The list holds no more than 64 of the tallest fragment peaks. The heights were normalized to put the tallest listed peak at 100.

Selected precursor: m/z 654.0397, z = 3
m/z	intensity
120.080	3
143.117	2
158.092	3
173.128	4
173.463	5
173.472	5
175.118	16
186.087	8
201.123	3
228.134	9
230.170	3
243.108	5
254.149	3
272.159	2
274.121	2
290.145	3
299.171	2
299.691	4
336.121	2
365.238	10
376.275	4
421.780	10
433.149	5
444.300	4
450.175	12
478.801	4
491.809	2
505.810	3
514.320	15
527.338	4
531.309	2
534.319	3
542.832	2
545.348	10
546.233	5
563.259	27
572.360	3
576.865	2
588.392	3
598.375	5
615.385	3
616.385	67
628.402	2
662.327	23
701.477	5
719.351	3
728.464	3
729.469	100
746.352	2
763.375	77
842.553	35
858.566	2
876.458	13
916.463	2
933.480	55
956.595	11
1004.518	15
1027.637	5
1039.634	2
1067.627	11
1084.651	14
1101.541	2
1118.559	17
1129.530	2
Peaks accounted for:
ion	m/z
y1-NH3	158.092
int TV-CO	173.128
y1	175.118
int NA	186.087
int TV	201.123
int LN	228.134
cleaved tag	230.170
int NAG	243.108
int GIT-H2O	254.149
int GIT	272.159
int LC[Carbamidomethyl]	274.121
y2	290.145
int LNA	299.171
y3-NH3	433.149
b2	444.300
y3	450.175
b3-H2O	527.338
b3	545.348
y4-NH3	546.233
y4	563.259
a4	588.392
b4-H2O	598.375
b4	616.385
y5	662.327
a5	701.477
b5	729.469
y6-NH3	746.352
y6	763.375
b6	842.553
y7	876.458
y8	933.480
b7	956.595
y9	1004.518
b8	1027.637
b9-NH3	1067.627
b9	1084.651
y10-NH3	1101.541
y10	1118.559
Possible sequences:
  [TMT6plex]-TITALLNAGITVLC[Carbamidomethyl]DR	99%
Modified residues: a TMT 6/10/11-plex tag on the N-terminus and carbamidomethylation on C14 | Elemental formula: C82[13C]4H151N22[15N]O26S | Monoisotopic mass: 1959.1026 Da | Cleavages seen: 14 of 15 | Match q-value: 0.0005 | Precursor neutral mass: 1959.097 Da | Order not shown by the fragments: T1-I2

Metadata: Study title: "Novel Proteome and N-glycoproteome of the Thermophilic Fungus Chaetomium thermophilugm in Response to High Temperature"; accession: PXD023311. Sample: Thermochaetoides thermophila. Conditions of this sample: strain: CGMCC 3.17990; material: mycelium; medium: CCM medium; time: 3 days growth; temperature: 30, 50 and 55 °C mixed in one TMT set; fraction: 16. The protease here was trypsin. Peptides were fragmented with HCD and the spectra were recorded on Q Exactive Plus.